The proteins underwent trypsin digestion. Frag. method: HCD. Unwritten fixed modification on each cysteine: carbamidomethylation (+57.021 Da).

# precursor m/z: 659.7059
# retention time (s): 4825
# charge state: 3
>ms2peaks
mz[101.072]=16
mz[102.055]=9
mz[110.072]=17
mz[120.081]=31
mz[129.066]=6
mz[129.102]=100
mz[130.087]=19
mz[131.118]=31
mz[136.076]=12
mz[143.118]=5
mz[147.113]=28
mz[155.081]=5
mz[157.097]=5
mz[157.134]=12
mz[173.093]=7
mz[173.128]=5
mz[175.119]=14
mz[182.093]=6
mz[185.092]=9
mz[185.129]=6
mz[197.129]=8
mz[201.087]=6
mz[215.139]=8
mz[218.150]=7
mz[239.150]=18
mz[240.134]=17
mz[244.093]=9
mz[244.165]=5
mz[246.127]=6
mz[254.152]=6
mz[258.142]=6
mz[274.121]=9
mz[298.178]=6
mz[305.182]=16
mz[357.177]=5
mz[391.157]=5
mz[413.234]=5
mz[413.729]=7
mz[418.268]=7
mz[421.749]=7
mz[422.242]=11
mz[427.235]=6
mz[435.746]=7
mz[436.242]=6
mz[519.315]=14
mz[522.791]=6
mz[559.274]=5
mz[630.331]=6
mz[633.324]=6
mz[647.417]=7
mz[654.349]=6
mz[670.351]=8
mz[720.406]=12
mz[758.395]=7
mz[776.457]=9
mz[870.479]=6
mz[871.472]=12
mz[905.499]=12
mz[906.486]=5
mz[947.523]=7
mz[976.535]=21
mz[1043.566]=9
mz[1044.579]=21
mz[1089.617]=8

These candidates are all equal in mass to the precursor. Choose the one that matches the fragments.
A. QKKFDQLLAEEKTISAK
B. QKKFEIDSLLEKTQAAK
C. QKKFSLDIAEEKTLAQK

Which one? A, QKKFDQLLAEEKTISAK. Matched b and y ions: 10 for A, 2 for B and 1 for C.

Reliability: confident
Matched peaks:
y1-H2O: 129.102
b2-H2O++: 120.081
y1: 147.113
y9: 976.535
y1-NH3: 130.087
b2-H2O: 239.150
b2-NH3: 240.134
y3: 305.182
a1: 101.072
y5: 519.315
b7-NH3: 871.472
y8: 905.499
y7: 776.457
E immonium: 102.055
y10: 1089.617
b6-NH3: 758.395
y6: 647.417
y2: 218.150
y4: 418.268
b7-H2O++: 435.746
b7-H2O: 870.479
b5-NH3: 630.331
b7-NH3++: 436.242
internal-DQL: 357.177